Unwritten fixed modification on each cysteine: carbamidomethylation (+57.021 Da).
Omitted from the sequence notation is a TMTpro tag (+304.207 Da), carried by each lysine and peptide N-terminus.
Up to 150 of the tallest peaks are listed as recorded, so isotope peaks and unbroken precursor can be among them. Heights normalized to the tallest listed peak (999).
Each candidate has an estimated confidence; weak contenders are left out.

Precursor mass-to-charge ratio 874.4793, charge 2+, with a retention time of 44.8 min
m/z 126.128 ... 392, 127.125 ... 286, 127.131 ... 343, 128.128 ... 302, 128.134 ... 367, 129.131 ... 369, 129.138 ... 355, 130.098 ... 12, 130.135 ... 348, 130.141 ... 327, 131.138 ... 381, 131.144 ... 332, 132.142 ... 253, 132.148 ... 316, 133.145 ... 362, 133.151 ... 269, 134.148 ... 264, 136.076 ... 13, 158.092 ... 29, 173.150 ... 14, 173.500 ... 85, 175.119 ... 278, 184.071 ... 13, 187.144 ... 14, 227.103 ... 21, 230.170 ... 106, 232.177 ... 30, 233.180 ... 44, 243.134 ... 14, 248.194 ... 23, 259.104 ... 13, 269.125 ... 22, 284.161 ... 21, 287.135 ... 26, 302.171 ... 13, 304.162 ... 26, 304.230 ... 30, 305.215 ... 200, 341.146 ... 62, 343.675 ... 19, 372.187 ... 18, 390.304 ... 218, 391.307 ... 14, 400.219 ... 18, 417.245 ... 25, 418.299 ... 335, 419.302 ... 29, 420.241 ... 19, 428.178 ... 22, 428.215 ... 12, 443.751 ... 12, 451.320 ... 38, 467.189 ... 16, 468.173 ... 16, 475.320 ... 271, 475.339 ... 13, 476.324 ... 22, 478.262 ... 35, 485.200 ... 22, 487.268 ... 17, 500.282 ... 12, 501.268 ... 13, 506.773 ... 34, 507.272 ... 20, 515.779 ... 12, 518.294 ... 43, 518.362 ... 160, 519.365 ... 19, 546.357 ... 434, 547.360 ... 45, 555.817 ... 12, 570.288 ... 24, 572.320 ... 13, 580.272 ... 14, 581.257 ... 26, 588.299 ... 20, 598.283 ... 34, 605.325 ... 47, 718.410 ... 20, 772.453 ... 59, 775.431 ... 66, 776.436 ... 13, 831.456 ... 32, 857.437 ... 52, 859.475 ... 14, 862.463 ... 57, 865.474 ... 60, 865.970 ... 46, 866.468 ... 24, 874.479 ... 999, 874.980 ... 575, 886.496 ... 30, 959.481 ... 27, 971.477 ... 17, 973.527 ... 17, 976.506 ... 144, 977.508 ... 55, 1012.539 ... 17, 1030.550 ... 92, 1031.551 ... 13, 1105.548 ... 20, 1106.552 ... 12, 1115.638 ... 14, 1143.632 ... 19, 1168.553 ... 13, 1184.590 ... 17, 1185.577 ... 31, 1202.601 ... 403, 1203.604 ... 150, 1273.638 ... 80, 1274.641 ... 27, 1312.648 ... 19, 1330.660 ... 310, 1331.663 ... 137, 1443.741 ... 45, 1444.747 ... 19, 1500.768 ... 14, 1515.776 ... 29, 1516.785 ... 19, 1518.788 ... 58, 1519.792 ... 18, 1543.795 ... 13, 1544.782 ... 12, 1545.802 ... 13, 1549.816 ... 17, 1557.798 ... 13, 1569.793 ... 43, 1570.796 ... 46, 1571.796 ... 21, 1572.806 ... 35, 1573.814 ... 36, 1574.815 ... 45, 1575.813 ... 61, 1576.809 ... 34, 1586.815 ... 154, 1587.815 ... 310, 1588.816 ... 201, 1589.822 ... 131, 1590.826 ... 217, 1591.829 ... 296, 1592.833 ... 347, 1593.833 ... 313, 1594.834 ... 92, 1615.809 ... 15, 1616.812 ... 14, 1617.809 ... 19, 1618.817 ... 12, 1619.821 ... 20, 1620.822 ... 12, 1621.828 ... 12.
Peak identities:
mz,ion
126.128,reporter ion
127.125,reporter ion
127.131,reporter ion
128.128,reporter ion
128.134,reporter ion
129.131,reporter ion
129.138,reporter ion
130.135,reporter ion
130.141,reporter ion
131.138,reporter ion
131.144,reporter ion
132.142,reporter ion
132.148,reporter ion
133.145,reporter ion
133.151,reporter ion
134.148,reporter ion
158.092,y1-17
175.119,y1
227.103,PE internal
243.134,LE internal
259.104,NSG internal
284.161,IST-18 internal
287.135,y2-17
302.171,IST internal
304.162,y2
305.215,cleaved tag
341.146,PEN internal
372.187,NSGI internal
390.304,a1
391.307,a1 13C
400.219,y3-17
417.245,y3
418.299,b1
419.302,b1 13C
428.178,PENS internal
475.320,b2
476.324,b2 13C
485.200,PENSG internal
500.282,y4-18
501.268,y4-17
518.294,y4
518.362,a3
519.365,a3 13C
546.357,b3
547.360,b3 13C
588.299,y5-17
598.283,PENSGI internal
605.325,y5
718.410,y6
772.453,b5
775.431,y7
776.436,y7 13C
862.463,y8
865.474,parent-18^2+
865.970,parent-18^2+ 13C
866.468,parent-18^2+ 13C2
874.479,parent^2+
874.980,parent^2+ 13C
886.496,b6
959.481,y9-17
973.527,b7
976.506,y9
977.508,y9 13C
1012.539,b8-18
1030.550,b8
1031.551,b8 13C
1105.548,y10
1106.552,y10 13C
1115.638,a9
1143.632,b9
1184.590,y11-18
1185.577,y11-17
1202.601,y11
1203.604,y11 13C
1273.638,y12
1274.641,y12 13C
1312.648,y13-18
1330.660,y13
1331.663,y13 13C
Assignment: LGAPENSGISTLER, 0.99
Modified residues: only the fixed ones
Monoisotopic mass: 1746.9437 Da
Mass error: +0.2 ppm
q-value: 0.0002
From protein: FERM, ARHGEF and pleckstrin domain-containing protein 1 (Farp1, F1LYQ8)
Taxon: Rattus norvegicus
Neutral mass: 1746.944 Da
Residues the ladder does not order: none

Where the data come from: This one is from Rattus norvegicus. Sample conditions: material: whole brain. Proteins were proteolysed with trypsin. Setup: Orbitrap Fusion, HCD.